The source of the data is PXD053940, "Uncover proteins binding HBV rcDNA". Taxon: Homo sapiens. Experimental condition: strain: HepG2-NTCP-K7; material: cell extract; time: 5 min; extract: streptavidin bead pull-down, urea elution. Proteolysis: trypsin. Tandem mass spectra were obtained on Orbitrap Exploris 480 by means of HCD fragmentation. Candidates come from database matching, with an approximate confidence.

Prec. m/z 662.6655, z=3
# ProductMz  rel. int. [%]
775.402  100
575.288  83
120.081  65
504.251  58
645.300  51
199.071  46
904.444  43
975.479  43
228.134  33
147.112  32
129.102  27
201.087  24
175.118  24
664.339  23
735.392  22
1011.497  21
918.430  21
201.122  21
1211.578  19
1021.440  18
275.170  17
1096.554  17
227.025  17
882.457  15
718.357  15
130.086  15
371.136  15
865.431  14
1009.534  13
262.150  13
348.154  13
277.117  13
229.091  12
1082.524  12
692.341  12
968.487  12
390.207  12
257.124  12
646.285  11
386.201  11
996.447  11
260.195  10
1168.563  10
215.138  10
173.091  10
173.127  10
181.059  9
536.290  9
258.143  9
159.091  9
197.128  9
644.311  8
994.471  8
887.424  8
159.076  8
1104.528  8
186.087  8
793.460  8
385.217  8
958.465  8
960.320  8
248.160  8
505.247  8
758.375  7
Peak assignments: 175.118 y1, 262.150 y2, 390.207 y3, 504.251 y4, 575.288 y5, 775.402 y7, 904.444 y8, 975.479 y9, 1104.528 y10, 228.134 b2, 536.290 b4, 735.392 b6, 882.457 b7, 1011.497 b8, 1082.524 b9, 1211.578 b10, 644.311 y6-H2O, 758.375 y7-NH3, 887.424 y8-NH3, 958.465 y9-NH3, 718.357 b6-NH3, 865.431 b7-NH3, 994.471 b8-NH3, 159.076 int(SA), 173.091 int(EA-CO), 173.127 int(LS-CO), 186.087 int(AN), 201.087 int(EA), 201.122 int(LS), 277.117 int(FE), 348.154 int(AFE), 386.201 int(LSAN), 120.081 F immonium
Candidate peptides: {"VQK[+43.0058]HQAFEAELSANQSR": "high, 90%"}
PTMs: carbamylation on K3; Explained intensity: 61%; Backbone bonds with an ion: 12 of 16; Protein's organism: Homo sapiens; Order taken from the database: V1-Q2, K3-H4, Q5-A6, L11-S12